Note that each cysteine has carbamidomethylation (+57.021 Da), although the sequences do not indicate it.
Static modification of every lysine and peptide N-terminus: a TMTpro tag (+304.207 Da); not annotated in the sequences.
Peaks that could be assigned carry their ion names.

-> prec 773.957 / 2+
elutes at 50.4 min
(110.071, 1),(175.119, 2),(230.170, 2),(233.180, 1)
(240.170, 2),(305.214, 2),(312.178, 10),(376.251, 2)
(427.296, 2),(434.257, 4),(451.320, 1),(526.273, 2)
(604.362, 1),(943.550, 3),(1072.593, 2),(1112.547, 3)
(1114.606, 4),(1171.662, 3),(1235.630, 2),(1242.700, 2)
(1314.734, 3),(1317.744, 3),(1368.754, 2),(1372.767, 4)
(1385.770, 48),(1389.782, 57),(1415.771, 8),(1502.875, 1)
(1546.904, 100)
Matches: not identified

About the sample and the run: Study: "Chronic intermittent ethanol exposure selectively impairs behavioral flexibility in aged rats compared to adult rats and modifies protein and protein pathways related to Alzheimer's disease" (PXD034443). This sample is of Rattus norvegicus origin. Sample conditions: material: hippocampus; time: aged (70 weeks old at start); tmt mix: ethanol gavage and water gavage rats; fraction: 17. Enzyme: trypsin. Note that the instrument was Q Exactive HF.